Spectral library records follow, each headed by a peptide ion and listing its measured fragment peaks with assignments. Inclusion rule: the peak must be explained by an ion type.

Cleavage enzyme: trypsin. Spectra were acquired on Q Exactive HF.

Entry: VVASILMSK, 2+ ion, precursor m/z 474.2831
add_peak(129.102, 10) (y1-H2O)
add_peak(130.086, 4) (y1-NH3)
add_peak(143.117, 3) (internal-VA-CO)
add_peak(147.112, 8) (y1)
add_peak(171.112, 4) (internal-VA)
add_peak(171.148, 100) (a2)
add_peak(199.143, 33) (b2)
add_peak(201.122, 4) (internal-SI)
add_peak(216.134, 5) (y2-H2O)
add_peak(234.144, 19) (y2)
add_peak(254.149, 17) (internal-ASI-H2O)
add_peak(272.158, 16) (internal-ASI)
add_peak(314.207, 6) (internal-SIL)
add_peak(365.184, 22) (y3)
add_peak(385.244, 17) (internal-ASIL)
add_peak(478.267, 19) (y4)
add_peak(591.350, 6) (y5)
add_peak(678.382, 14) (y6)
add_peak(731.404, 5) (y7-H2O)
add_peak(749.419, 57) (y7)
add_peak(848.487, 10) (y8)
ID confidence: 99%